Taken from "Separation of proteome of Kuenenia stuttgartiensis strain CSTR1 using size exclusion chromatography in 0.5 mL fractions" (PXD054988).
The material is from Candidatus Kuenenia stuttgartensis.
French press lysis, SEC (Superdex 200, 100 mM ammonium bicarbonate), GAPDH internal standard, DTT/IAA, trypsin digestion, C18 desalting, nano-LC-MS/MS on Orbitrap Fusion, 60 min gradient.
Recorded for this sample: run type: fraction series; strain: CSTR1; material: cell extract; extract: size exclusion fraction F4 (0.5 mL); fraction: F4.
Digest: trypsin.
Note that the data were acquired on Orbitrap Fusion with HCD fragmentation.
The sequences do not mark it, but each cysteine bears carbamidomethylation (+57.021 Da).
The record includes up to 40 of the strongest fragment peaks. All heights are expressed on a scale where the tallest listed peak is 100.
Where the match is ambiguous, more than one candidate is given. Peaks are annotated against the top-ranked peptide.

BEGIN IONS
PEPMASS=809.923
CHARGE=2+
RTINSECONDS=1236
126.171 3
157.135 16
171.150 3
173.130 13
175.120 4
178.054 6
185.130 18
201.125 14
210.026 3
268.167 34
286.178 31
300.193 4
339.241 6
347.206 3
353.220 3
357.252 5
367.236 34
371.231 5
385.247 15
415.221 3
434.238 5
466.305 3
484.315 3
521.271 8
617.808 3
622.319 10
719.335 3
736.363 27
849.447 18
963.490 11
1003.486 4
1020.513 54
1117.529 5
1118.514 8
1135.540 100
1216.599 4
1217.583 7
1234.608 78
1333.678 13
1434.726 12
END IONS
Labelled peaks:
m/z 1135.540: y11
m/z 1234.608: y12
m/z 1020.513: y10
m/z 268.167: b3-H2O
m/z 367.236: b4-H2O
m/z 286.178: b3
m/z 736.363: y7
m/z 849.447: y8
m/z 185.130: b2
m/z 157.135: a2
m/z 385.247: b4
m/z 201.125: TV internal
m/z 1333.678: y13
m/z 173.130: TV-CO internal
m/z 1434.726: y14
m/z 963.490: y9
m/z 622.319: y6
m/z 521.271: y5
m/z 1118.514: y11-NH3
m/z 1217.583: y12-NH3
m/z 434.238: y4
m/z 1117.529: y11-H2O
m/z 357.252: a4
m/z 300.193: TVV internal
m/z 1003.486: y10-NH3
m/z 1216.599: y12-H2O
m/z 175.120: y1
m/z 466.305: b5-H2O
m/z 484.315: b5
m/z 415.221: TVVD internal
m/z 347.206: y3
m/z 719.335: y7-NH3
m/z 617.808: y12(2+)
First choice: AITVVDGNLNTSSTAR
Posterior probability: 99%
Modified residues: none | Molecular formula: C66H115N21O26 | Cleavages seen: 13 of 15 | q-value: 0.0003 | From protein: S-layer protein (KsCSTR_09970, A0A6G7GLF5) | Taxon: Kuenenia stuttgartiensis | Measured neutral mass: 1617.831 Da | Specificity: one end was not made by the enzyme | Residues whose order the peaks leave open: A1-I2, T14-A15